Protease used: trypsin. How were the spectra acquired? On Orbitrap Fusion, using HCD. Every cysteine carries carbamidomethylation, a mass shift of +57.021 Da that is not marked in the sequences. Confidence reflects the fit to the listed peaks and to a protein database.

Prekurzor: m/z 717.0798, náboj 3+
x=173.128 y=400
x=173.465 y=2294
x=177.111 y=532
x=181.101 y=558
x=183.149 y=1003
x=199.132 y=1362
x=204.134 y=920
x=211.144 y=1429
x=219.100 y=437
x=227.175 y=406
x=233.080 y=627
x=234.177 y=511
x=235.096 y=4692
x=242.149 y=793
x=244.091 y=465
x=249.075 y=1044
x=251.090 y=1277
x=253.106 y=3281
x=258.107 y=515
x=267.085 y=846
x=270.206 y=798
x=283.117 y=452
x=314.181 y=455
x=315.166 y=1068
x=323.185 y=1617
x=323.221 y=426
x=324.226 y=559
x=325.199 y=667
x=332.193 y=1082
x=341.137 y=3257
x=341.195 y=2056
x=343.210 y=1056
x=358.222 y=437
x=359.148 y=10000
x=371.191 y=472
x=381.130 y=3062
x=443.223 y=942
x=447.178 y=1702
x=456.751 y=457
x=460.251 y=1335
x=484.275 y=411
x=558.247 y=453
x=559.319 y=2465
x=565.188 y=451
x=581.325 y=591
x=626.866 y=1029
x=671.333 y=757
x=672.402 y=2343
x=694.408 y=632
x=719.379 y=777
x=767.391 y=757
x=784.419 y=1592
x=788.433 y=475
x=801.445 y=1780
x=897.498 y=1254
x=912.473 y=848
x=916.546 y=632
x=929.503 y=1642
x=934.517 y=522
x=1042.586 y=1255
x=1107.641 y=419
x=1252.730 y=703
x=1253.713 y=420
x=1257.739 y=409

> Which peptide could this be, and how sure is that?
- ISNIQDILPLLQEIVQQGK: very high, 99%

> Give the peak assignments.
a2 173.128 | y2 204.134 | y3-H2O 314.181 | b3 315.166 | int(ILP) 324.226 | y3 332.193 | int(LQE) 371.191 | y4-NH3 443.223 | y4 460.251 | int(LLQE) 484.275 | y5 559.319 | int(PLLQE) 581.325 | y11++ 626.866 | b6 671.333 | y6 672.402 | int(PLLQEI) 694.408 | b7-NH3 767.391 | b7 784.419 | y7 801.445 | b8 897.498 | y8-NH3 912.473 | y8 929.503 | y9 1042.586 | b10 1107.641 | y11 1252.730

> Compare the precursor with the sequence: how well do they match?
The error is +1.0 ppm relative to the theoretical m/z of 717.0791.

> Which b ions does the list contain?
b3, b6, b7, b8 and b10.

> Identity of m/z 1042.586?
For m/z 1042.586, the assignment is y9: the last 9 residues (LQEIVQQGK), charge 1+.